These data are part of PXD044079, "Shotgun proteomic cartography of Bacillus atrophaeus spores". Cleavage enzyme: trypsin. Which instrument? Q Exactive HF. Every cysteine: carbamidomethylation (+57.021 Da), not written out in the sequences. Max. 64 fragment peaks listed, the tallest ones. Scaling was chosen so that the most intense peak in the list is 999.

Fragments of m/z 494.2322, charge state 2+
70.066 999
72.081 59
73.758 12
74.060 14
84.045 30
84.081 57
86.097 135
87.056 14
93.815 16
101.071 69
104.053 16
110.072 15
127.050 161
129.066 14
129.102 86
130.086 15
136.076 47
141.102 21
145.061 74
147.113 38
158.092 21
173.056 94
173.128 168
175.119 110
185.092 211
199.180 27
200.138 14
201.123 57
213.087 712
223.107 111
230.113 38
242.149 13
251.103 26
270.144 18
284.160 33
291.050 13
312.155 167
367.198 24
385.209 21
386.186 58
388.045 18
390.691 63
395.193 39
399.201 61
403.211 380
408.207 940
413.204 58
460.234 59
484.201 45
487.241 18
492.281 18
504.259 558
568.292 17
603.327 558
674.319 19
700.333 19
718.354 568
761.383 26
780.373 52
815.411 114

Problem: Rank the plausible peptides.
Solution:
1. GDPDVTPMR [secure, 99%]

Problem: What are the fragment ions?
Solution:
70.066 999 Imm-P
72.081 59 Imm-V
73.758 12 unknown
74.060 14 Imm-T
84.045 30 unknown
84.081 57 unknown
86.097 135 unknown
87.056 14 unknown
93.815 16 unknown
101.071 69 unknown
104.053 16 Imm-M
110.072 15 unknown
127.050 161 unknown
129.066 14 unknown
129.102 86 unknown
130.086 15 unknown
136.076 47 unknown
141.102 21 unknown
145.061 74 a2+
147.113 38 unknown
158.092 21 y1-NH3+
173.056 94 b2+
173.128 168 internal-VT-CO
175.119 110 y1+
185.092 211 internal-DP-CO
199.180 27 unknown
200.138 14 unknown
201.123 57 internal-VT
213.087 712 internal-DP
223.107 111 unknown
230.113 38 unknown
242.149 13 unknown
251.103 26 unknown
270.144 18 unknown
284.160 33 unknown
291.050 13 unknown
312.155 167 internal-PDV
367.198 24 unknown
385.209 21 unknown
386.186 58 y3-NH3+
388.045 18 unknown
390.691 63 unknown
395.193 39 unknown
399.201 61 y7-H2O++
403.211 380 y3+
408.207 940 y7++
413.204 58 internal-PDVT
460.234 59 unknown
484.201 45 b5+
487.241 18 unknown
492.281 18 unknown
504.259 558 y4+
568.292 17 unknown
603.327 558 y5+
674.319 19 unknown
700.333 19 unknown
718.354 568 y6+
761.383 26 unknown
780.373 52 unknown
815.411 114 y7+

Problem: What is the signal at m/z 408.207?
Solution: That peak, m/z 408.207, is y7++: the last 7 residues (PDVTPMR), charge 2+.

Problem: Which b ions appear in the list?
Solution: b2 and b5.

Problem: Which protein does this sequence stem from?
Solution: Manganese (Mn) catalase (BATR1942_04810, A0ABM5LVJ7), residues 92 to 100.